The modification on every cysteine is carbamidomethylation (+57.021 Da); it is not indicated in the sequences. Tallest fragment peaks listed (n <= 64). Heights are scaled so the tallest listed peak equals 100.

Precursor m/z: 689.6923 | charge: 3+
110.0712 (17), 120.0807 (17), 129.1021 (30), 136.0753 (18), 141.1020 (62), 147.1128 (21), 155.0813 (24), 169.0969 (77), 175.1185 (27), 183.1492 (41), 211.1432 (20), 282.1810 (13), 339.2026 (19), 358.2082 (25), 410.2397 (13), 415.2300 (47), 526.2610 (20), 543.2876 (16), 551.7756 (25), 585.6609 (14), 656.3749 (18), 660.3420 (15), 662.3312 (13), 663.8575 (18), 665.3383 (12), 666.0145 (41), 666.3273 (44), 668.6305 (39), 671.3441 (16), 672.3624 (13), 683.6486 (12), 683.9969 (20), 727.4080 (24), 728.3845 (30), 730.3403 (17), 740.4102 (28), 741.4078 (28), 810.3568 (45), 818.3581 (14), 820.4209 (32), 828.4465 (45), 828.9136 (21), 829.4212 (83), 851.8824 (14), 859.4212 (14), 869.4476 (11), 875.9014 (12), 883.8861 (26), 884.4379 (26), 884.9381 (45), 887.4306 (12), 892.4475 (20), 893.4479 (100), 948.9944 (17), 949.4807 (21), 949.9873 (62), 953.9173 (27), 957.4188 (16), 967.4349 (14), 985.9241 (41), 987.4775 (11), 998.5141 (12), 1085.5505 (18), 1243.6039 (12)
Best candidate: APIQW(+15.99)EERNVTAIQGPGGK (good)
PTMs: oxidation on W5; Formula: C90H143N27O29; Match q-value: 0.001
Annotated peaks: y16^2 = 893.4479, y15^2 = 829.4212, b2 = 169.0969, y17^2 = 949.9873, a2 = 141.1020, y5 = 415.2300, y16-NH3^2 = 884.9381, y18^3 = 666.0145, int(PI-CO) = 183.1492, y1-H2O = 129.1021, y14^2 = 728.3845, y16-H2O^2 = 884.4379, y4 = 358.2082, y8 = 727.4080, int(GP) = 155.0813, y1 = 147.1128, int(PI) = 211.1432, y6-NH3 = 526.2610, int(PIQ) = 339.2026, y7 = 656.3749, y13^2 = 663.8575, y6 = 543.2876, b3 = 282.1810, b4 = 410.2397, y18^2 = 998.5141

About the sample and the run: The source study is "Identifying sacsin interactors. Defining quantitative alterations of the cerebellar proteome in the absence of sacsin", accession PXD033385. The study's record names Homo sapiens and Mus musculus. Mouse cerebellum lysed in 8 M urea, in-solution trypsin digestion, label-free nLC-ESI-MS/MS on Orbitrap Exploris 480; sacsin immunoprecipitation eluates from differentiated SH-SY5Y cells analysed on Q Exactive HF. Recorded for this sample: strain: C57BL/6; material: cerebellum; genotype: wild type; extract: whole tissue lysate (8 M urea); method: Orbitrap Exploris 480. The enzyme used for digestion was trypsin. How were the ions fragmented? By HCD.